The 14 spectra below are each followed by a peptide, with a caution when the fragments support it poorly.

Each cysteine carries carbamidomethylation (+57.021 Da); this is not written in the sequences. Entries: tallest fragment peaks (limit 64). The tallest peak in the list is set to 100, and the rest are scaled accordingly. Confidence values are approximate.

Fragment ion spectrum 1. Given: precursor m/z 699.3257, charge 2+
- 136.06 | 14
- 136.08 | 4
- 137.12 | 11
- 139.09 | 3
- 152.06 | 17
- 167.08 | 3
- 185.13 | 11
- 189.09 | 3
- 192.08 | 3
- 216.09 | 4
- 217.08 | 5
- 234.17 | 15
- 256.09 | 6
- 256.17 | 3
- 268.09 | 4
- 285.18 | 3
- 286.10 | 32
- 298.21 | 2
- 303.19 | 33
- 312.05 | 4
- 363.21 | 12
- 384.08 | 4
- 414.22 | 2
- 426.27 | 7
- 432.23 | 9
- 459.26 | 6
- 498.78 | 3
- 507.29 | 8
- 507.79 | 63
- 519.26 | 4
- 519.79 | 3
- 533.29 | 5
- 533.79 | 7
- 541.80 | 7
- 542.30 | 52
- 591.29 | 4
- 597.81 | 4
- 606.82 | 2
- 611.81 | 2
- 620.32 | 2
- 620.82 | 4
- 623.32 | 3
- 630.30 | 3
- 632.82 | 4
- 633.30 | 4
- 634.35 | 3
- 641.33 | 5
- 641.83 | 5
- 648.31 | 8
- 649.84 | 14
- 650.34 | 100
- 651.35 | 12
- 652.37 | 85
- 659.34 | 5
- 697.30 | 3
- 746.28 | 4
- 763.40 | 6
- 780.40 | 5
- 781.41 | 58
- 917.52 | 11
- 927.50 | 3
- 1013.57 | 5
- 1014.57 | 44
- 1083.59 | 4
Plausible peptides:
1) SES(+79.97)PK(+8.01)EPEQLR(+10.01): 99%
Elemental formula: C42[13C]12H91N10[15N]6O24P
Calculated mass: 1396.6354 Da
Measured neutral mass: 1396.637 Da
Peak assignments:
185.13 → y1
298.21 → y2
426.27 → y3
652.37 → y5
781.41 → y6
917.52 → y7
459.26 → y7++
1014.57 → y8
507.79 → y8++
591.29 → y9++
217.08 → b2
384.08 → b3
746.28 → b6
763.40 → y6-H2O
498.78 → y8-H2O++
1083.59 → y9-H3PO4
542.30 → y9-H3PO4++
606.82 → y10-H3PO4++
286.10 → b3-H3PO4
519.26 → b5-H3PO4
648.31 → b6-H3PO4
189.09 → a2
650.34 → precursor-H3PO4++
234.17 → int. PK(+8.01)
363.21 → int. PK(+8.01)E

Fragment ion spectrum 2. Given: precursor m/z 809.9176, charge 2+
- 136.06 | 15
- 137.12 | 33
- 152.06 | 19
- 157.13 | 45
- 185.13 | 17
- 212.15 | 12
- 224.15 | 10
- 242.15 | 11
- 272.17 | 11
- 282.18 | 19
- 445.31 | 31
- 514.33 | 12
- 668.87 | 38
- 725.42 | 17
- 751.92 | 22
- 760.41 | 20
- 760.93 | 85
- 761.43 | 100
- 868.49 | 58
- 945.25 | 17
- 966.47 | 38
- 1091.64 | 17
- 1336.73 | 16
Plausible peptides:
1) AIGSTSK(+8.01)PQES(+79.97)PK(+8.01)GK(+8.01): 99%
Elemental formula: C46[13C]18H112N13[15N]6O26P
Calculated mass: 1617.8189 Da
Protein: DNA repair protein XRCC1 (XRCC1, P18887)
Residues: 231-245
Measured neutral mass: 1617.821 Da
Peak assignments:
212.15 → y2
445.31 → y4
966.47 → y8
185.13 → b2
242.15 → b3
137.12 → y1-H2O
514.33 → y5-H3PO4
868.49 → y8-H3PO4
1091.64 → y10-H3PO4
1336.73 → y13-H3PO4
668.87 → y13-H3PO4++
725.42 → y14-H3PO4++
157.13 → a2
760.93 → precursor-H3PO4++
224.15 → int. SK(+8.01)
761.43 → precursor-H3PO4++ iso1

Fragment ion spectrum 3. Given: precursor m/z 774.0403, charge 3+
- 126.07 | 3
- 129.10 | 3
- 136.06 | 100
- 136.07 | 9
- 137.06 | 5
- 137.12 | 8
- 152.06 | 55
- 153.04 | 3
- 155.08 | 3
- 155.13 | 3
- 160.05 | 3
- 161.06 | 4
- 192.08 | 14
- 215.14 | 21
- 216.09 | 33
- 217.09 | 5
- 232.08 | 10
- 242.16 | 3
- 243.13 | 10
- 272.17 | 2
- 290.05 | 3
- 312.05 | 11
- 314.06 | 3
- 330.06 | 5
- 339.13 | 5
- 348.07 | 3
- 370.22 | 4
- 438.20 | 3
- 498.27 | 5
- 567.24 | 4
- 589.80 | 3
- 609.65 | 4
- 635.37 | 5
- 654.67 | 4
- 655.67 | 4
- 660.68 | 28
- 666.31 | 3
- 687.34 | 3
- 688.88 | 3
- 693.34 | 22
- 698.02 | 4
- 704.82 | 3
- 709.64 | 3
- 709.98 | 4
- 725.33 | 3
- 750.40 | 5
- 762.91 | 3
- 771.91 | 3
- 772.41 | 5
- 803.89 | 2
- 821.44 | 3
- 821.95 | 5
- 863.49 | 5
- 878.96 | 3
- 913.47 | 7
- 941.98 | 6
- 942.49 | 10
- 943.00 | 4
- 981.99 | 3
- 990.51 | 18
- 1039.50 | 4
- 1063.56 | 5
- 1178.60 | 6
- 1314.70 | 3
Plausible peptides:
1) LEPGS(+79.97)DVEVK(+8.01)DAELDK(+8.01)EGASK(+8.01): 99%
Elemental formula: C75[13C]18H155N18[15N]6O41P
Calculated mass: 2319.0945 Da
Protein: ATPase family AAA domain-containing protein 2B (ATAD2B, Q9ULI0)
Residues: 1343-1363
Measured neutral mass: 2319.099 Da
Peak assignments:
155.13 → y1
242.16 → y2
370.22 → y4
635.37 → y6
750.40 → y7
863.49 → y8
1063.56 → y10
1178.60 → y11
589.80 → y11++
1314.70 → y12
771.91 → y14++
821.44 → y15++
878.96 → y16++
1039.50 → y19++
693.34 → y19+++
243.13 → b2
137.12 → y1-H2O
762.91 → y14-H2O++
913.47 → y17-H3PO4++
941.98 → y18-H3PO4++
990.51 → y19-H3PO4++
215.14 → a2
772.41 → y14++ iso1
821.95 → y15++ iso1
942.49 → y18-H3PO4++ iso1
943.00 → y18-H3PO4++ iso2

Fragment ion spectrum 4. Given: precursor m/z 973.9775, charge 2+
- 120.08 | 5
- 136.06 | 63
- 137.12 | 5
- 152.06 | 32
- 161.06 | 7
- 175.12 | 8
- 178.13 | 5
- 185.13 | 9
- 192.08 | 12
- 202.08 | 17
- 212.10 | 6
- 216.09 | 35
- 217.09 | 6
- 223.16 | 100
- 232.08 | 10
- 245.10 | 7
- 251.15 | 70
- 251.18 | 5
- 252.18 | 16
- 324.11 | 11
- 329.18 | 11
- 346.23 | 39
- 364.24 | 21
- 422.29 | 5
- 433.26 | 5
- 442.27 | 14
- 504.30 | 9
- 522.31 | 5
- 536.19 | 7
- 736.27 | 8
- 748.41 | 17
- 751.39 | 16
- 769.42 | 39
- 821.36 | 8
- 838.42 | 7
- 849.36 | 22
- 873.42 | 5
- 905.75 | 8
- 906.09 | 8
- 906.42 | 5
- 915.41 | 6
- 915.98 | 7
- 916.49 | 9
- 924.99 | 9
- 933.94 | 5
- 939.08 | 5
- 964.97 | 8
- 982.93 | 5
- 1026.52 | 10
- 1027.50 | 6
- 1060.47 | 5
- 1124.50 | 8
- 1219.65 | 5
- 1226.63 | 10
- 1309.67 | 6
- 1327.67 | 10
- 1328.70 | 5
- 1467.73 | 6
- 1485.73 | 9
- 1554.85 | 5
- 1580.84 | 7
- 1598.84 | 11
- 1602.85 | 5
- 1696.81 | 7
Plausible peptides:
1) HIISATSLSTS(+79.97)PTELGSR(+10.01): 80%
2) HIISATSLS(+79.97)TSPTELGSR(+10.01): 10%
Protein: Protein PRRC2B (PRRC2B, Q5JSZ5)
Residues: 216-233
Measured neutral mass: 1945.940 Da
Peak assignments (top candidate):
185.13 → y1
329.18 → y3
442.27 → y4
769.42 → y7
1124.50 → y10
1696.81 → y16
251.15 → b2
364.24 → b3
522.31 → b5
1026.52 → y10-H3PO4
1226.63 → y12-H3PO4
1327.67 → y13-H3PO4
1598.84 → y16-H3PO4
346.23 → b3-H2O
433.26 → b4-H2O
504.30 → b5-H2O
223.16 → a2
924.99 → precursor-H3PO4++

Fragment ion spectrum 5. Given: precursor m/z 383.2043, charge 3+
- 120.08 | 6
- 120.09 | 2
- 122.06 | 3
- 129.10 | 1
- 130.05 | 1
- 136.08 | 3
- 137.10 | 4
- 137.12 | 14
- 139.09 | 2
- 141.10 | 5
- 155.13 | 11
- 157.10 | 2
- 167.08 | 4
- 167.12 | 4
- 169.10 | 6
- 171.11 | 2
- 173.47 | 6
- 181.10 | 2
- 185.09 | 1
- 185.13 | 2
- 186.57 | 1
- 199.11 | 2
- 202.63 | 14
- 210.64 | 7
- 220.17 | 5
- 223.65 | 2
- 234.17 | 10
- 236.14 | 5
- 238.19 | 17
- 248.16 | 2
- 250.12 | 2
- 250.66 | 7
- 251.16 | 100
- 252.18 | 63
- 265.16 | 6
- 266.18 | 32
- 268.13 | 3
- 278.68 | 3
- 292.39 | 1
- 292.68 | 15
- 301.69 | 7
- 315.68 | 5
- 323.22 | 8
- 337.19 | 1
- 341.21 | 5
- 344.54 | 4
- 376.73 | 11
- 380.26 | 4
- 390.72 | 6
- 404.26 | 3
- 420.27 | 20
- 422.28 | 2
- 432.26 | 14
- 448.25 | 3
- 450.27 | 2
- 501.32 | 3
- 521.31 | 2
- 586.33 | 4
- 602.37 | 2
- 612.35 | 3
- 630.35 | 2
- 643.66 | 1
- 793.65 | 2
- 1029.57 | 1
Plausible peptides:
1) R(+10.01)VPS(+79.97)PTPAPK(+8.01): 80%
2) R(+10.01)VPSPT(+79.97)PAPK(+8.01): 20%
Protein: Serine/arginine repetitive matrix protein 2 (SRRM2, Q9UQ35)
Residues: 2578-2587
Measured neutral mass: 1146.591 Da
Peak assignments (top candidate):
155.13 → y1
252.18 → y2
323.22 → y3
420.27 → y4
210.64 → y4++
521.31 → y5
266.18 → b2
137.12 → y1-H2O
234.17 → y2-H2O
432.26 → b4-H3PO4
265.16 → b5-H3PO4++
630.35 → b6-H3PO4
315.68 → b6-H3PO4++
448.25 → b9-H3PO4++
238.19 → a2

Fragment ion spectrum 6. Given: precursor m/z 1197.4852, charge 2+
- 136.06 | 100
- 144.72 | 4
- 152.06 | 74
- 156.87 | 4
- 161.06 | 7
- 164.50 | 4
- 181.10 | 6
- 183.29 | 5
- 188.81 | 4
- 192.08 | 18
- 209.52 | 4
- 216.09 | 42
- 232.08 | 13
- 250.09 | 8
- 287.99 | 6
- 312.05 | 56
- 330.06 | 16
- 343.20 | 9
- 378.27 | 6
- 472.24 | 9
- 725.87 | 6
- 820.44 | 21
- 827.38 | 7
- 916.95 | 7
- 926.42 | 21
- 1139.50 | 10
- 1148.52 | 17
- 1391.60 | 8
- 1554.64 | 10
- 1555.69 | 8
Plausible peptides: unassigned
Measured neutral mass: 2392.956 Da

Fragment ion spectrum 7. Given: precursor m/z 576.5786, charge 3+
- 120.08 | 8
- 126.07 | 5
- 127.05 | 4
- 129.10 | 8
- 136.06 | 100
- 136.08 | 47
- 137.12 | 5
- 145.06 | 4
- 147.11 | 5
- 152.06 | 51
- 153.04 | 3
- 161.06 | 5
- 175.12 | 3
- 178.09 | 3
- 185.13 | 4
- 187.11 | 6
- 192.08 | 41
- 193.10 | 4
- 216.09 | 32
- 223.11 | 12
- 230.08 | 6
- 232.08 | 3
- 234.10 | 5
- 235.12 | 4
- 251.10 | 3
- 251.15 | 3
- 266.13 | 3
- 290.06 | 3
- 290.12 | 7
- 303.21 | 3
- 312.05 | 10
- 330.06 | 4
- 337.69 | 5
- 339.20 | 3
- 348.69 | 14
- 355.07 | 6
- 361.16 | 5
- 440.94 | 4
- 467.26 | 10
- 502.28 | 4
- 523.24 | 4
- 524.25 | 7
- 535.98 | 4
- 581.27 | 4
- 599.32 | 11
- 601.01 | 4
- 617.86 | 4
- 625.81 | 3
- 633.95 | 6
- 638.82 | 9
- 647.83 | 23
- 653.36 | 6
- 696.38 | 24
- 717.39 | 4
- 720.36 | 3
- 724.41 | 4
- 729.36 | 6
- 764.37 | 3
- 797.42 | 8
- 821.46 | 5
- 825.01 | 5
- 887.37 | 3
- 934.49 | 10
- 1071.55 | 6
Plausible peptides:
1) DGYGS(+79.97)PHHTPPYGPR(+10.01): 99%
Elemental formula: C67[13C]6H101N18[15N]4O25P
Calculated mass: 1726.7129 Da
Protein: M-phase-specific PLK1-interacting protein (MPLKIP, Q8TAP9)
Residues: 43-57
Measured neutral mass: 1726.714 Da
Peak assignments:
185.13 → y1
339.20 → y3
502.28 → y4
599.32 → y5
696.38 → y6
348.69 → y6++
797.42 → y7
934.49 → y8
1071.55 → y9
647.83 → y12-H3PO4++
729.36 → y13-H3PO4++
145.06 → a2
136.08 → imm(Y)

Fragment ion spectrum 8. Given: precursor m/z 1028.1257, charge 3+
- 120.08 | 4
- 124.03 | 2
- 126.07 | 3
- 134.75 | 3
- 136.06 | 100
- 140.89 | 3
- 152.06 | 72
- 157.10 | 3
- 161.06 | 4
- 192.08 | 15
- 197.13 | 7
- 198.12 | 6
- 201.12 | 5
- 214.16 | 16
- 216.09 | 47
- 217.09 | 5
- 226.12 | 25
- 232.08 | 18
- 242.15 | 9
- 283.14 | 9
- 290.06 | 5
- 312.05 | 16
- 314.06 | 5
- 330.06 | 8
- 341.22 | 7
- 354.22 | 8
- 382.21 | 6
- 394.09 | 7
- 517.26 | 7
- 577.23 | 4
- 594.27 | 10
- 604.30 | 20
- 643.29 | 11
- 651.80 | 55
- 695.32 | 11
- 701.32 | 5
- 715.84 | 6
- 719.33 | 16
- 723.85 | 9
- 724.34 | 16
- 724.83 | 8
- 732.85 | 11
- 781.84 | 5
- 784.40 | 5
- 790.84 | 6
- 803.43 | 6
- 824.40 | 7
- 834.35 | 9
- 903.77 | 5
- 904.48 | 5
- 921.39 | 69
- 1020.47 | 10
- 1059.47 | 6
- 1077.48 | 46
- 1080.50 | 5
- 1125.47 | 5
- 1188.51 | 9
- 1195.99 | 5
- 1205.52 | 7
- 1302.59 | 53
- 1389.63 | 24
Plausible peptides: unknown
Measured neutral mass: 3081.355 Da

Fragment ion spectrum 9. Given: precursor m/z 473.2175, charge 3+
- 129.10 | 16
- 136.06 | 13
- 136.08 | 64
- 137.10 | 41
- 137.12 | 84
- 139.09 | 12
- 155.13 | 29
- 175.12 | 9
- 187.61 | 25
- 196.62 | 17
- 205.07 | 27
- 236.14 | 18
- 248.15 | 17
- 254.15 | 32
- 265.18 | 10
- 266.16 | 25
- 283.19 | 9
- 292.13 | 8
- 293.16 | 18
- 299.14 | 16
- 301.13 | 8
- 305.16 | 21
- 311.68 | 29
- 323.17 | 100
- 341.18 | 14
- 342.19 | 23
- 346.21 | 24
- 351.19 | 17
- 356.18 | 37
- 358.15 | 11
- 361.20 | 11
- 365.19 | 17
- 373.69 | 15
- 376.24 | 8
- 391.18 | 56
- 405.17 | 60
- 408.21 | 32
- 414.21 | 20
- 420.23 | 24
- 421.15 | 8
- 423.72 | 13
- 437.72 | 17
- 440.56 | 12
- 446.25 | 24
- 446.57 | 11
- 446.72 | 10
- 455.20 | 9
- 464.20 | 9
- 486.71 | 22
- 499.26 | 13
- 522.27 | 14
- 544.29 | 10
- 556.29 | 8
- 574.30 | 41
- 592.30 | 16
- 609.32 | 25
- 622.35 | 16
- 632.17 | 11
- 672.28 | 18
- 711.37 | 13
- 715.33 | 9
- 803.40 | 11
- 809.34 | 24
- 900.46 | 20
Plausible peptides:
1) R(+10.01)SS(+79.97)PPGHYYQK(+8.01): 85%
2) R(+10.01)S(+79.97)SPPGHYYQK(+8.01): 15%
Elemental formula: C47[13C]12H87N12[15N]6O20P
Calculated mass: 1416.6306 Da
Protein: OCIA domain-containing protein 1 (OCIAD1, Q9NX40)
Residues: 121-131
Measured neutral mass: 1416.631 Da
Peak assignments (top candidate):
155.13 → y1
283.19 → y2
446.25 → y3
609.32 → y4
305.16 → y4++
373.69 → y5++
803.40 → y6
900.46 → y7
499.26 → y8++
254.15 → b2
421.15 → b3
672.28 → b6
809.34 → b7
405.17 → b7++
486.71 → b8++
137.12 → y1-H2O
265.18 → y2-H2O
266.16 → y2-NH3
236.14 → b2-H2O
323.17 → b3-H3PO4
420.23 → b4-H3PO4
574.30 → b6-H3PO4
711.37 → b7-H3PO4
356.18 → b7-H3PO4++
437.72 → b8-H3PO4++
440.56 → precursor-H3PO4+++
292.13 → int. YQ
301.13 → int. HY
358.15 → int. GHY
455.20 → int. YYQ
464.20 → int. HYY
715.33 → int. PPGHYY
136.08 → imm(Y)

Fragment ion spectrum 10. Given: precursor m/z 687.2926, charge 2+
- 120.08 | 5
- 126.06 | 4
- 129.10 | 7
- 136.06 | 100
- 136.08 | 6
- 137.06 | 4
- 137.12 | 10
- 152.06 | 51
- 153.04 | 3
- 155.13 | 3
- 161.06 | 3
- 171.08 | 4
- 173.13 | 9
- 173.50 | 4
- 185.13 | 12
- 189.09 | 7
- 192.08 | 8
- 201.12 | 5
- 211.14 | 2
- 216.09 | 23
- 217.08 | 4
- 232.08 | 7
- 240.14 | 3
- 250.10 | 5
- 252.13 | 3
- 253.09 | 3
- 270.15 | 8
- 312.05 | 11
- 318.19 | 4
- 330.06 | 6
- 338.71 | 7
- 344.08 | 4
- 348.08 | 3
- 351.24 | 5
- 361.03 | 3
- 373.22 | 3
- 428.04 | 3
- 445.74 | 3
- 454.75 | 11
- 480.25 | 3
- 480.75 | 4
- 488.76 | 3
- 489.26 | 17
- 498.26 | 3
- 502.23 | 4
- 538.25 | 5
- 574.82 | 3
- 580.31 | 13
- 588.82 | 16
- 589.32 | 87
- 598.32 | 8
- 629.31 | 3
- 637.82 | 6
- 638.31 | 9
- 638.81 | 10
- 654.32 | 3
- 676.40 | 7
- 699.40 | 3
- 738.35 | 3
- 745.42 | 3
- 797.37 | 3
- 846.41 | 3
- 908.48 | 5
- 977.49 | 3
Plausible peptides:
1) SLS(+79.97)YS(+79.97)PVER(+10.01)R(+10.01): 90%
2) S(+79.97)LSYS(+79.97)PVER(+10.01)R(+10.01): 10%
Elemental formula: C39[13C]12H86N8[15N]8O23P2
Calculated mass: 1372.5692 Da
Protein: Serine/arginine repetitive matrix protein 2 (SRRM2, Q9UQ35)
Residues: 2690-2699
Measured neutral mass: 1372.571 Da
Peak assignments (top candidate):
185.13 → y1
351.24 → y2
676.40 → y5
338.71 → y5++
201.12 → b2
745.42 → y6-H3PO4
373.22 → y6-H3PO4++
908.48 → y7-H3PO4
454.75 → y7-H3PO4++
538.25 → y8-H3PO4++
270.15 → b3-H3PO4
173.13 → a2
638.31 → precursor-H3PO4++
136.08 → imm(Y)
638.81 → precursor-H3PO4++ iso1

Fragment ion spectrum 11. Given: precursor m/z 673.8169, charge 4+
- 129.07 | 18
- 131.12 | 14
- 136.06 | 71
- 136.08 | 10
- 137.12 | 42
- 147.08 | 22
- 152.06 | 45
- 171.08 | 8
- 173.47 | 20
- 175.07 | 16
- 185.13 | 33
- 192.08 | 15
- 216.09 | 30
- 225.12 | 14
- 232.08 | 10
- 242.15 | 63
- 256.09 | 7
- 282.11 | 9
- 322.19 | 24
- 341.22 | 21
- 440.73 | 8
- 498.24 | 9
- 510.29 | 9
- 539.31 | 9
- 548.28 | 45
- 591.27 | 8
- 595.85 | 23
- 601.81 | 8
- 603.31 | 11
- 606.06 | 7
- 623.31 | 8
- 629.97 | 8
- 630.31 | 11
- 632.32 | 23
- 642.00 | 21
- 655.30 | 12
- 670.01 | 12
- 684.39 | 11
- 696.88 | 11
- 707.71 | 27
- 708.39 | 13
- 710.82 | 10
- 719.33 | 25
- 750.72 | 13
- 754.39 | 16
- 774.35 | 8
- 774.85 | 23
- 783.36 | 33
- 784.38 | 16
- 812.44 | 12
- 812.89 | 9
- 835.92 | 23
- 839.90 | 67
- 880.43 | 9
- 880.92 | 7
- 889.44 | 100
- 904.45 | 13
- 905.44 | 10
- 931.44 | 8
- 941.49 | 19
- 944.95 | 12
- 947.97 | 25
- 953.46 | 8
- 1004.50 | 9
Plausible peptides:
1) SSS(+79.97)TELLSHYDSDIK(+8.01)EQK(+8.01)PEHR(+10.01): 55%
2) SSST(+79.97)ELLSHYDSDIK(+8.01)EQK(+8.01)PEHR(+10.01): 25%
3) S(+79.97)SSTELLSHYDSDIK(+8.01)EQK(+8.01)PEHR(+10.01): 5%
4) SS(+79.97)STELLSHYDSDIK(+8.01)EQK(+8.01)PEHR(+10.01): 5%
Protein: Rho GTPase-activating protein 15 (ARHGAP15, Q53QZ3)
Residues: 210-231
Measured neutral mass: 2691.238 Da
Peak assignments (top candidate):
185.13 → y1
322.19 → y2
548.28 → y4
684.39 → y5
941.49 → y7
539.31 → y8++
595.85 → y9++
696.88 → y11++
754.39 → y12++
835.92 → y13++
904.45 → y14++
603.31 → y14+++
947.97 → y15++
632.32 → y15+++
1004.50 → y16++
670.01 → y16+++
707.71 → y17+++
750.72 → y18+++
630.31 → y20++++
175.07 → b2
147.08 → a2
136.08 → imm(Y)

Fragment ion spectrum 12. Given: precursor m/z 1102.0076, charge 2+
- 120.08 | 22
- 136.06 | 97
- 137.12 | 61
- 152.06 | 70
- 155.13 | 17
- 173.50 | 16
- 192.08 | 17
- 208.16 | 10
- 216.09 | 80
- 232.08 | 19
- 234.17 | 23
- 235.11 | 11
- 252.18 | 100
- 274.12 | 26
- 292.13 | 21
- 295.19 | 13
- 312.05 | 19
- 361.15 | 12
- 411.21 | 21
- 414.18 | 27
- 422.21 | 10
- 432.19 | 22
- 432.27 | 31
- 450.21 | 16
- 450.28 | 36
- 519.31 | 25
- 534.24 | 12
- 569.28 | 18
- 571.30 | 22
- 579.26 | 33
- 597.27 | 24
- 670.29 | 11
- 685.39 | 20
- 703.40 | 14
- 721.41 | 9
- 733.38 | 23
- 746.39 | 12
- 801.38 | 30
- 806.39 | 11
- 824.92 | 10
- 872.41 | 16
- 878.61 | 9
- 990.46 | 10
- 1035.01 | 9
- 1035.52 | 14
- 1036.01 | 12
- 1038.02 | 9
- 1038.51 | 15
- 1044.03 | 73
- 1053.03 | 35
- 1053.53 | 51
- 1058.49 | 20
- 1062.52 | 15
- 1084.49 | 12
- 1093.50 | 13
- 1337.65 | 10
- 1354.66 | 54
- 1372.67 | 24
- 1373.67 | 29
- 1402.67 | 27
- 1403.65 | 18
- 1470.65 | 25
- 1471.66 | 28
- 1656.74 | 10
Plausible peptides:
1) FSGFSAK(+8.01)PNNSGEAPSS(+79.97)PTPK(+8.01): 95%
Elemental formula: C80[13C]12H140N21[15N]4O35P
Calculated mass: 2201.9965 Da
Protein: DNA ligase 3 (LIG3, P49916)
Residues: 226-246
Measured neutral mass: 2202.001 Da
Peak assignments:
155.13 → y1
252.18 → y2
450.28 → y4
801.38 → y7
872.41 → y8
1470.65 → y14
235.11 → b2
292.13 → b3
597.27 → b6
733.38 → b7
1402.67 → b14
137.12 → y1-H2O
234.17 → y2-H2O
432.27 → y4-H2O
519.31 → y5-H3PO4
703.40 → y7-H3PO4
1372.67 → y14-H3PO4
274.12 → b3-H2O
579.26 → b6-H2O
569.28 → a6
1053.03 → precursor-H3PO4++
1093.50 → precursor-NH3++
295.19 → int. SAK(+8.01)
120.08 → imm(F)
1053.53 → precursor-H3PO4++ iso1
1373.67 → y14-H3PO4 iso1
1403.65 → b14 iso1
1471.66 → y14 iso1

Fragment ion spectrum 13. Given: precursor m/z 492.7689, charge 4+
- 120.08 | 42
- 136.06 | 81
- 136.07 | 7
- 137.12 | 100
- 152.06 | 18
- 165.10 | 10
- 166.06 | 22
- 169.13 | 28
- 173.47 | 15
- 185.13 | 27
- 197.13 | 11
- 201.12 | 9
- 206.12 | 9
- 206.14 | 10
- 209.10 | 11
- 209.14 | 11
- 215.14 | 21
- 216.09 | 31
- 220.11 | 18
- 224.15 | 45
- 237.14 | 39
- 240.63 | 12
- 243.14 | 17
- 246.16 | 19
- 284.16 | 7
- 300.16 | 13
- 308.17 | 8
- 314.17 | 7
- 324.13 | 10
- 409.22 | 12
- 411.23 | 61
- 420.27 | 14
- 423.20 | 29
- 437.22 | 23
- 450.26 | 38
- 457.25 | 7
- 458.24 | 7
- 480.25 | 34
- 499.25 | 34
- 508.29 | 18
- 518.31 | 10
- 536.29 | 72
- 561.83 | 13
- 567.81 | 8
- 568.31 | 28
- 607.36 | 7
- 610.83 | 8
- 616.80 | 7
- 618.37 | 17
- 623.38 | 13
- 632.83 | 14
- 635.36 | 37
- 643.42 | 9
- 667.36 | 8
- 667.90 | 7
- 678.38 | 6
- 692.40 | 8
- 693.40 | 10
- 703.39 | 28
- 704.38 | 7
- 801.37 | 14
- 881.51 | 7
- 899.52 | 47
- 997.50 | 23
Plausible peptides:
1) VHADLVISK(+8.01)PVSK(+8.01)S(+79.97)PER(+10.01): 98%
Elemental formula: C64[13C]18H141N16[15N]8O28P
Calculated mass: 1967.0451 Da
Protein: AT-rich interactive domain-containing protein 4B (ARID4B, Q4LE39)
Residues: 765-781
Measured neutral mass: 1967.046 Da
Peak assignments:
185.13 → y1
314.17 → y2
411.23 → y3
206.12 → y3++
801.37 → y6
997.50 → y8
499.25 → y8++
610.83 → y10++
667.36 → y11++
237.14 → b2
308.17 → b3
423.20 → b4
536.29 → b5
635.36 → b6
480.25 → y4-H3PO4
240.63 → y4-H3PO4++
703.39 → y6-H3PO4
899.52 → y8-H3PO4
450.26 → y8-H3PO4++
518.31 → y9-H3PO4++
561.83 → y10-H3PO4++
618.37 → y11-H3PO4++
667.90 → y12-H3PO4++
209.14 → a2
508.29 → a5
607.36 → a6
169.13 → int. PV-CO
197.13 → int. PV
201.12 → int. IS
206.14 → int. SK(+8.01)-H2O
209.10 → int. HA
224.15 → int. SK(+8.01)
284.16 → int. PVS
300.16 → int. ADL
324.13 → int. HAD
420.27 → int. SK(+8.01)PV
437.22 → int. HADL
704.38 → y6-H3PO4 iso1

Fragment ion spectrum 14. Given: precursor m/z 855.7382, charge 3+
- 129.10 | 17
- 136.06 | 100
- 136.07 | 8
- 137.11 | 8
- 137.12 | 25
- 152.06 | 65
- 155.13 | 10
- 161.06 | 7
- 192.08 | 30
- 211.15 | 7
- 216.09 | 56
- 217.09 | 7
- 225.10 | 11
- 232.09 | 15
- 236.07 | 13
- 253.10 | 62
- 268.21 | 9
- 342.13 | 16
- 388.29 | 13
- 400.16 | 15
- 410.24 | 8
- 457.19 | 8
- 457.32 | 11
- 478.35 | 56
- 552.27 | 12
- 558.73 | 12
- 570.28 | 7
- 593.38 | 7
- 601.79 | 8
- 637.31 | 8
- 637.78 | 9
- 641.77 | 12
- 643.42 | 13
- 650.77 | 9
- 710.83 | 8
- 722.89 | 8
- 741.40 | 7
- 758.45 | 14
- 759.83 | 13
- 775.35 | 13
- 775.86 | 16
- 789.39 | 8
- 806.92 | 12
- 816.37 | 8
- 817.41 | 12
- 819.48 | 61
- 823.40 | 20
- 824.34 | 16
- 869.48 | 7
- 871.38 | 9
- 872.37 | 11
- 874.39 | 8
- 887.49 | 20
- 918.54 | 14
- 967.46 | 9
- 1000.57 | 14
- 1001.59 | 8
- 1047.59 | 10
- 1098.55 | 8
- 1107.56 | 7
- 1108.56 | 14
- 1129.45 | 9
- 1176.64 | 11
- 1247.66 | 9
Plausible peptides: unidentified
Measured neutral mass: 2564.193 Da

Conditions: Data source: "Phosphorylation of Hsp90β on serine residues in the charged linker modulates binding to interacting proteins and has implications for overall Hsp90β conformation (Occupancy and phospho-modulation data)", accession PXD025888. The biological source of the sample is Homo sapiens. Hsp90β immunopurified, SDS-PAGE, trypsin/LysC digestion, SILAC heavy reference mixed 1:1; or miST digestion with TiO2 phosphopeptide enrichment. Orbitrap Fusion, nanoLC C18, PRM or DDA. Spectra from Orbitrap Fusion.